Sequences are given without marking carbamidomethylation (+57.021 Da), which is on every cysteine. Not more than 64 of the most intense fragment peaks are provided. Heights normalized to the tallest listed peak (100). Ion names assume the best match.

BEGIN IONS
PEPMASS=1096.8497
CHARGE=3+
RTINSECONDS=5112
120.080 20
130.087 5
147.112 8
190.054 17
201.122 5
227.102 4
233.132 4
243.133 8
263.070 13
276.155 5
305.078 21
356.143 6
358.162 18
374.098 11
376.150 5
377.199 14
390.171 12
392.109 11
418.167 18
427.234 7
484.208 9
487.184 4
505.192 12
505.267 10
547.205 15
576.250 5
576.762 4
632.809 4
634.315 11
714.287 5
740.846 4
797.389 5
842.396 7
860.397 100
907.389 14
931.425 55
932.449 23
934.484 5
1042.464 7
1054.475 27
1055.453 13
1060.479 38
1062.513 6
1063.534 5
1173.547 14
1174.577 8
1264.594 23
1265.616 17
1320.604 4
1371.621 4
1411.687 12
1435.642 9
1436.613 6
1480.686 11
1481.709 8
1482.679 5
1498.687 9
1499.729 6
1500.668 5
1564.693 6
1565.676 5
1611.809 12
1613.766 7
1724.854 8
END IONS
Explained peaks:
147.112 y1 +K
276.155 y2 +E
377.199 y3 +T
505.267 y4 +Q
634.315 y5 +E
860.397 y7 +PE
931.425 y8 +A
1060.479 y9 +E
1173.547 y10 +L
1320.604 y11 +M[Oxidation]
1435.642 y12 +D
1564.693 y13 +E
190.054 b1 +[Acetyl]-M[Oxidation]
305.078 b2 +D
418.167 b3 +L
547.205 b4 +E
907.389 b7 +FGR
1054.475 b8 +F
1264.594 b10 +PI
632.809 b10++
1411.687 b11 +F
1498.687 b12 +S
1611.809 b13 +I
1724.854 b14 +L
130.087 y1-NH3
842.396 y7-H2O
1042.464 y9-H2O
1371.621 y12-CH4SO
1500.668 y13-CH4SO
1480.686 b12-H2O
740.846 b12-H2O++
797.389 b13-H2O++
390.171 a3
201.122 int. SI
227.102 int. PE
243.133 int. LE
263.070 int. DM[Oxidation]
356.143 int. PEE
358.162 int. DLE
392.109 int. EDM[Oxidation]
120.080 immonium F
Candidate: [Acetyl]-M[Oxidation]DLEFGRFPIFSILEDM[Oxidation]LEAPEEQTEK (prob. 99%)
Molecular formula: C146H222N32O50S2; Mass error: +0.6 ppm; Bonds covered: 22 of 26; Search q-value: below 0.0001; From protein: 17.7 kDa class II heat shock protein (HSP17.7, O81822); Location: 1-27; Neutral mass: 3287.527 Da; Order not shown by the fragments: F5-R7, P9-I10, P21-E22

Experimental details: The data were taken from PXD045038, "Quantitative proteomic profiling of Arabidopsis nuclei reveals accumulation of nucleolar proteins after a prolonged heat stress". The material is from Arabidopsis thaliana. Sample conditions: strain: Col-0; material: seedling nuclei; time: 15-day-old seedlings; medium: MS medium with 1% sucrose; extract: nuclear protein extract. The protease here was trypsin. For these measurements the instrument was Q Exactive Plus.